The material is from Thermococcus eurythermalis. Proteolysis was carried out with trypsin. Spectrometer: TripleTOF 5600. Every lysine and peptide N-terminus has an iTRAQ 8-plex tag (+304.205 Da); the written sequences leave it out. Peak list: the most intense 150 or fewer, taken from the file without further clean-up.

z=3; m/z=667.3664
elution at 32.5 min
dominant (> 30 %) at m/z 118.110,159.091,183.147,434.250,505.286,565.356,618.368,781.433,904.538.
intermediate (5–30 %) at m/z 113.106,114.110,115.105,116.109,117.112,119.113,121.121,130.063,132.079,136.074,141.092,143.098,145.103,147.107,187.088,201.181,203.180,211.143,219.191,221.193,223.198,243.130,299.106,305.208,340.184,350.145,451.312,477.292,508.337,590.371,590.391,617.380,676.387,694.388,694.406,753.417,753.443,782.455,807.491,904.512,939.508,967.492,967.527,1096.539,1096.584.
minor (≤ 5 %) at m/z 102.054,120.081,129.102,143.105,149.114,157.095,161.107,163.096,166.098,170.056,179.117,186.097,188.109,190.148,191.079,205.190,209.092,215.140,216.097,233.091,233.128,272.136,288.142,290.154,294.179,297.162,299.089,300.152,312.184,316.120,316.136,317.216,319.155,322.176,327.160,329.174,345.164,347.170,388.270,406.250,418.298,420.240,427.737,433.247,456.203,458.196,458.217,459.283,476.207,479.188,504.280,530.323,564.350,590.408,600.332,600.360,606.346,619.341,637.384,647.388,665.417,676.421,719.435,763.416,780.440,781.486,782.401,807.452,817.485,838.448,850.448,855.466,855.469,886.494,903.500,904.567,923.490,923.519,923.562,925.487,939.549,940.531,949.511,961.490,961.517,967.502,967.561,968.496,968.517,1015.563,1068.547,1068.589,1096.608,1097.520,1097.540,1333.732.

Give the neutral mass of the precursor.
Mass (neutral) 1999.077 Da, computed as (m/z − 1.00728) × 3.

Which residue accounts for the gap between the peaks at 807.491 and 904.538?
The two peaks differ by 97.047; this matches proline (P), residue mass 97.053.

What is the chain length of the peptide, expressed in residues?
A total of 12 residues.

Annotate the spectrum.
451.312 y1, 508.337 y2, 565.356 y3, 694.406 y4, 807.491 y5, 904.538 y6, 434.250 b1, 505.286 b2, 618.368 b3, 781.433 b4, 967.527 b5, 1096.539 b6, 676.387 y4-H2O, 1015.563 y7-H2O, 600.360 b3-H2O, 763.416 b4-H2O, 949.511 b5-H2O, 406.250 a1, 477.292 a2, 590.391 a3, 753.443 a4, 183.147 internal PL-CO, 211.143 internal PL, 243.130 internal LE, 300.152 internal LEG, 322.176 internal EPL-H2O, 340.184 internal EPL, 350.145 internal YW, 479.188 internal YWE, 102.054 imm(E), 136.074 imm(Y), 159.091 imm(W), 305.208 intact tag, 113.106 tag reporter, 114.110 tag reporter, 115.105 tag reporter, 116.109 tag reporter, 117.112 tag reporter, 118.110 tag reporter, 119.113 tag reporter, 121.121 tag reporter

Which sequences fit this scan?
EALYWEPLEGGK 99%